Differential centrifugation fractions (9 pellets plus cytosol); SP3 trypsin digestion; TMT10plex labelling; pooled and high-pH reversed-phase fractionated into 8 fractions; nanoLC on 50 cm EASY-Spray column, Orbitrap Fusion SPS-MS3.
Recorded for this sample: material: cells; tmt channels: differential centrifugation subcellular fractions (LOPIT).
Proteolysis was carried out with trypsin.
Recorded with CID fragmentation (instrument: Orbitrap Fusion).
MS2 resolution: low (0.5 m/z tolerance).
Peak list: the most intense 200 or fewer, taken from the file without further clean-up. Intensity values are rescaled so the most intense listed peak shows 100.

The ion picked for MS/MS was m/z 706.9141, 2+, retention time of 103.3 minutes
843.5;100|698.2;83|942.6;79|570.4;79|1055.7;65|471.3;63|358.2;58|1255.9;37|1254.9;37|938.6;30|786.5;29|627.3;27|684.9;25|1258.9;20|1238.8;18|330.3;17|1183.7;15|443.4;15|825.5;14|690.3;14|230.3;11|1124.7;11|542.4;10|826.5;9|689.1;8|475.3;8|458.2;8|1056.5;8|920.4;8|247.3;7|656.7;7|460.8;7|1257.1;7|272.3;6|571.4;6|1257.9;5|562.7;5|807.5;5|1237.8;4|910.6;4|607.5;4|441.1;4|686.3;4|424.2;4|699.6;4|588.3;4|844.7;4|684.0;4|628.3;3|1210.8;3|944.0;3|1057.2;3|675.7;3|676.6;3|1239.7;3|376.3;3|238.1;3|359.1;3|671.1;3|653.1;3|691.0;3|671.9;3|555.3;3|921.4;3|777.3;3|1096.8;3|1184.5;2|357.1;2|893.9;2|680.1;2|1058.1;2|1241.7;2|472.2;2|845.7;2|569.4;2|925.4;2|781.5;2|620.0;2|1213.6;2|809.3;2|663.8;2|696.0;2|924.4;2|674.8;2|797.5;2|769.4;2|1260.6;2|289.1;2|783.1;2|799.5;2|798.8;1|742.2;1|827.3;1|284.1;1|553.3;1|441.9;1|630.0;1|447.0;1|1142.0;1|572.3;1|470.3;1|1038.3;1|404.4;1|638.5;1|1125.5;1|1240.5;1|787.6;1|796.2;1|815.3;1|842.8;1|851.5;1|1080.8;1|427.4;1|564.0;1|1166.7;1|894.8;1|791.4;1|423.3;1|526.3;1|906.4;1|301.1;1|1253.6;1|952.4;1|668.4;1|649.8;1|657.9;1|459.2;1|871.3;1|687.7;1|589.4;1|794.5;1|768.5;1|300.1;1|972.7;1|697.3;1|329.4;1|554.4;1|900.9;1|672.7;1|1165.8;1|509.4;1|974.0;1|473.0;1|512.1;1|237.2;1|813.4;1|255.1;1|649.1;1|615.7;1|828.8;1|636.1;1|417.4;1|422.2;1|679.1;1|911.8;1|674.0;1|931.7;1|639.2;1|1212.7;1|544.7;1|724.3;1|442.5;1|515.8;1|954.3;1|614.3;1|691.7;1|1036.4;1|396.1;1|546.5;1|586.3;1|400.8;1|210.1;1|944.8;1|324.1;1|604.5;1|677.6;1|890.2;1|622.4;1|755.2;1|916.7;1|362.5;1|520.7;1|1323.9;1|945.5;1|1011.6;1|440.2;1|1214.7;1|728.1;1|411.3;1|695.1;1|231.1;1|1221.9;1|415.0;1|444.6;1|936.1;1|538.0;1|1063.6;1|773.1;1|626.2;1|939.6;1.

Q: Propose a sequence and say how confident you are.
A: (+229.16)-QLVGPTLWNR
Probability correct: 99%

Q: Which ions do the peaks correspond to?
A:
y2-NH3	272.3
a1	330.3
b1	358.2
b1 M+1	359.1
a2	443.4
y3-NH3	458.2
y3-NH3 M+1	459.2
b2	471.3
b2 M+1	472.2
y3	475.3
a3	542.4
b3	570.4
y4	588.3
y4 M+1	589.4
b4	627.3
b4 M+1	628.3
parent-H2O++	698.2
y6	786.5
y6 M+1	787.6
b6-H2O	807.5
b6	825.5
b6 M+1	826.5
y7	843.5
y7 M+1	844.7
a7	910.6
b7	938.6
b7 M+1	939.6
y8	942.6
y9	1055.7
b8	1124.7
b8 M+1	1125.5
a9	1210.8
b9	1238.8
b9 M+1	1239.7

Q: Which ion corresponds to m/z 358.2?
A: Ion: b1. m/z: 358.2. Corresponds to the first residue (Q), charge 1+.

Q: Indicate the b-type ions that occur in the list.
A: b1, b2, b3, b4, b6, b7, b8 and b9.

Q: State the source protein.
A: Uncharacterized protein (PAPYR_4411, A0ABQ8UNR3), residues 108 to 117.